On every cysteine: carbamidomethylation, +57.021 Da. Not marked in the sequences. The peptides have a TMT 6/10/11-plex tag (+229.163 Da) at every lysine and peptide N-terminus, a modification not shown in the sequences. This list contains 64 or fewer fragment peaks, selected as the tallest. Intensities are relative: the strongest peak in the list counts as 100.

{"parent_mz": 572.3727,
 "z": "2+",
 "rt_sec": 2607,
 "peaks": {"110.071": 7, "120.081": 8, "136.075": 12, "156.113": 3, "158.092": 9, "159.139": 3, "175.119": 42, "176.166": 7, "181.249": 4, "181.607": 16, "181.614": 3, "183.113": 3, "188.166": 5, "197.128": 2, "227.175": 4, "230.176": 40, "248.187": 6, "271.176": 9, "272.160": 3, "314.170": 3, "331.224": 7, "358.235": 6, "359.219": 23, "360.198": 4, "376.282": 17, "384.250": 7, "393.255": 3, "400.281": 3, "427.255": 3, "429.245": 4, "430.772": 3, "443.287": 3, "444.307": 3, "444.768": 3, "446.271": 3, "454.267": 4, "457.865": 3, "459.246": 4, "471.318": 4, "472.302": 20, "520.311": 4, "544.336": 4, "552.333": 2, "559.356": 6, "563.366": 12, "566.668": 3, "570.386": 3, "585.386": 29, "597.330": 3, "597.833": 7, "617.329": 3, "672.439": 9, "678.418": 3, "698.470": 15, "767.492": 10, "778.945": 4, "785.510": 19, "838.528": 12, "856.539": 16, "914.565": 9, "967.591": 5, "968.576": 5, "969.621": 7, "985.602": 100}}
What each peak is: 175.119 (y1 +R), 446.271 (y4 +SAL), 559.356 (y5 +I), 672.439 (y6 +I), 359.219 (b1 +E), 472.302 (b2 +I), 585.386 (b3 +I), 698.470 (b4 +I), 785.510 (b5 +S), 856.539 (b6 +A), 969.621 (b7 +L), 158.092 (y1-NH3), 271.176 (y2-NH3), 429.245 (y4-NH3), 767.492 (b5-H2O), 838.528 (b6-H2O), 331.224 (a1), 444.307 (a2), 563.366 (precursor-H2O^2), 227.175 (int II), 272.160 (int ISA)
Best hit: EIIISALR, 99%
Precursor mass error: +7.2 ppm
Share of listed intensity explained: 43%
Bond coverage: 7 of 7
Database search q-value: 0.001
From protein: CDP-diacylglycerol--glycerol-3-phosphate 3-phosphatidyltransferase (pgsA, P0ABG0)
Residues: 102-109
Protein's organism: Escherichia coli

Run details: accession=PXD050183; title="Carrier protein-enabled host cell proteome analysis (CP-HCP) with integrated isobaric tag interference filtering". Species sampled: Escherichia coli. The digesting enzyme was trypsin. Tandem mass spectra were obtained on Orbitrap Fusion by means of HCD fragmentation.